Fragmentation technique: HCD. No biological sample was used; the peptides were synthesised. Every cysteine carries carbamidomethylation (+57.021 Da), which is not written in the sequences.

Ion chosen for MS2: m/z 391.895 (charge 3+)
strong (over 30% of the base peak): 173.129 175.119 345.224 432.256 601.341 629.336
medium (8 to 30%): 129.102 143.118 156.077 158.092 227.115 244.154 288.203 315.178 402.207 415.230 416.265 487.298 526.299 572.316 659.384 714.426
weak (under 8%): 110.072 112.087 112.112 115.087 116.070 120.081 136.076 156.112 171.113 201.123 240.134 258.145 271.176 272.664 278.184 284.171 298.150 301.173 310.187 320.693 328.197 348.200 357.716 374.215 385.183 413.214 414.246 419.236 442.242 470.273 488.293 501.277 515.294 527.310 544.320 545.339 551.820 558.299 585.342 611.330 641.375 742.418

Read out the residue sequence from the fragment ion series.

The precursor m/z of 391.895 at charge 3+ translates to a neutral mass of 1172.663 Da.

y ions: C-terminus first, starting mass water plus a proton (19.018):
y1 175.119: +156.101 = R
y2 288.203: +113.084 = L/I
y3 345.224: +57.021 = G
y4 432.256: +87.032 = S
y5 545.339: +113.083 = L/I
y 659.384: +114.045 = maybe N, or G + G
Mass difference, last y ion to MH+: 514.29 = a gap, not read here

b ladder from the N-terminus, baseline proton = 1.007:
b 315.178: +314.171 = a gap (could be K + W, in either order)
b 402.207: +87.029 = S
b 515.294: +113.087 = L/I
b 572.316: +57.022 = G
b 629.336: +57.020 = G
b 742.418: +113.082 = L/I

Reading, N- to C-terminus: <314.171>SLGGLSGLR (unresolved stretches are given as masses). L is written for L/I.

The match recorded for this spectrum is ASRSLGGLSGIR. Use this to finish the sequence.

The gap of 314.171 is ASR, calculated 314.170.
Calculated mass 1172.663 Da; observed 1172.663 Da.

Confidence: confident, 99%
Ions assigned:
175.119 y(1)
288.203 y(2)
345.224 y(3)
432.256 y(4)
545.339 y(5)
659.384 y(7)
551.820 y(11)^2
315.178 b(3)
158.092 b(3)^2
402.207 b(4)
515.294 b(5)
572.316 b(6)
629.336 b(7)
742.418 b(8)
415.230 b(9)^2
271.176 y(2)-NH3
328.197 y(3)-NH3
414.246 y(4)-H2O
641.375 y(7)-H2O
298.150 b(3)-NH3
385.183 b(4)-NH3
611.330 b(7)-H2O
374.215 a(4)
487.298 a(5)
544.320 a(6)
601.341 a(7)
714.426 a(8)
143.118 int LG-CO
171.113 int LG
173.129 int SL-CO
201.123 int SL
240.134 int SLG-H2O
258.145 int SLG
112.087 R-NH3 immonium